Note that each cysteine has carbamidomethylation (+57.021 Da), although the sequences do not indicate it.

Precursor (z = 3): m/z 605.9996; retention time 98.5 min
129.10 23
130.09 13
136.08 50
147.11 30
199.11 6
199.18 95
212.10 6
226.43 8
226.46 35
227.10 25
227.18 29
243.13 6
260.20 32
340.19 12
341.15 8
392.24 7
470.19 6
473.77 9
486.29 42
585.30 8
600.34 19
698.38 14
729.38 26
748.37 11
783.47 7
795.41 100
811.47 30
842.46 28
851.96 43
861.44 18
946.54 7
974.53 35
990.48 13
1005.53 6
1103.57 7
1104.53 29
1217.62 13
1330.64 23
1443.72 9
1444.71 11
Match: LLAERDLYLENPEIK
Confidence: almost certain, 99%
PTMs: none; Precursor mass error: -0.5 ppm; Share of listed intensity explained: 78%; Backbone bonds with an ion: 10 of 14; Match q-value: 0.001; Organism: Homo sapiens; Precursor neutral mass: 1814.977 Da; Peptide ends: one end was not made by the enzyme
Assigned peaks: 129.10 (y1-H2O) | 130.09 (y1-NH3) | 136.08 (immonium Y) | 147.11 (y1) | 199.11 (internal PE-CO) | 199.18 (a2) | 212.10 (internal NP) | 227.10 (internal PE) | 227.18 (b2) | 243.13 (internal LE) | 260.20 (y2) | 340.19 (internal PEI) | 341.15 (internal ENP) | 470.19 (internal ENPE) | 486.29 (y4) | 600.34 (y5) | 698.38 (b6) | 729.38 (y6) | 783.47 (a7) | 795.41 (y13++) | 811.47 (b7) | 842.46 (y7) | 851.96 (y14++) | 946.54 (a8) | 974.53 (b8) | 1005.53 (y8)

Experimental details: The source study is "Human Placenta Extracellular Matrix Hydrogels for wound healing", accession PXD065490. Sample: Homo sapiens. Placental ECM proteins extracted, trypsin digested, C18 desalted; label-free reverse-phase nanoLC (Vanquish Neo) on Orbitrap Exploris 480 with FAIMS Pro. Conditions of this sample: material: decellularized placental extracellular matrix. Proteins were subjected to digestion with trypsin. Measured on Orbitrap Exploris 480.